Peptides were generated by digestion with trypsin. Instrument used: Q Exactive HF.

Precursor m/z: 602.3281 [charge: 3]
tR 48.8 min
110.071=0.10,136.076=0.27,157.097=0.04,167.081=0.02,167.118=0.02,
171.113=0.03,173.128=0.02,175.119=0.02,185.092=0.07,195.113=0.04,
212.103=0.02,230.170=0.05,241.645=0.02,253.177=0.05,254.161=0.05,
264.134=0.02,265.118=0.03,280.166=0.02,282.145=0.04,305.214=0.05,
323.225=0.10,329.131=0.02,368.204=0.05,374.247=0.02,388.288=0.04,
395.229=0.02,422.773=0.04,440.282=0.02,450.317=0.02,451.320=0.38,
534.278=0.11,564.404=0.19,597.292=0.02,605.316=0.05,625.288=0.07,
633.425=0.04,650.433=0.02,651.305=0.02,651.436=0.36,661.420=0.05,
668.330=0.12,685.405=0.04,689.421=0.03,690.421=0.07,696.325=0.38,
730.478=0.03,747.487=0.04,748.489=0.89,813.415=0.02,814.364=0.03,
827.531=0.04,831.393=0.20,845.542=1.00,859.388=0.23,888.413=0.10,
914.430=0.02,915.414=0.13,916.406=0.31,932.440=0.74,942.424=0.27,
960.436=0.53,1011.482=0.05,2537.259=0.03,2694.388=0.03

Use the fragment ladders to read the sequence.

The precursor is at m/z 602.3281, its charge is 3+, and its neutral mass is 1803.962 Da.

Here is the y series, read from the C-terminus and starting from water plus a proton (19.018):
y1 451.320: +432.302 = K(+304.21)
y2 564.404: +113.084 = L/I
y3 651.436: +87.032 = S
y4 748.489: +97.053 = P
y5 845.542: +97.053 = P
Difference between MH+ and the last y ion: 959.43 = an open gap

b-ion ladder, read starting at the N-terminus, from a single proton (1.007):
b2 254.161: +253.154 = a gap consistent with P + R
b3 368.204: +114.043 = N
b5 625.288: +257.084 = a gap consistent with C(+57.02) + P, or E + Q
b6 696.325: +71.037 = A
b7 859.388: +163.063 = Y
b8 960.436: +101.048 = T

Reading, N- to C-terminus: [253.154]N[257.084]AYTPPSLK[TMTpro] (unresolved stretches are given as masses). Each L may be isoleucine.

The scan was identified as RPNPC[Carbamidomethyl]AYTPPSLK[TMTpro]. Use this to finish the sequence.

- RP: calculated 253.154, observed 253.154
- PC[Carbamidomethyl]: calculated 257.083, observed 257.084
Total: 1803.963 Da calculated, 1803.962 Da from the precursor.

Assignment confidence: high, 99%
Fragment assignments: 845.542 = y5; 748.489 = y4; 932.440 = a8; 960.436 = b8; 451.320 = y1; 696.325 = b6; 651.436 = y3; 942.424 = b8-18; 136.076 = immonium Y; 859.388 = b7; 831.393 = a7; 564.404 = y2; 668.330 = a6; 625.288 = b5; 185.092 = int(PS); 305.214 = cleaved tag; 368.204 = b3; 254.161 = b2; 282.145 = int(PPS); 827.531 = y5-18; 195.113 = int(PP); 633.425 = y3-18; 157.097 = int(PS-28); 730.478 = y4-18; 265.118 = int(YT); 167.081 = int(PS-18); 264.134 = int(PPS-18); 212.103 = int(PN); 167.118 = int(PP-28); 395.229 = int(PPSL); 597.292 = a5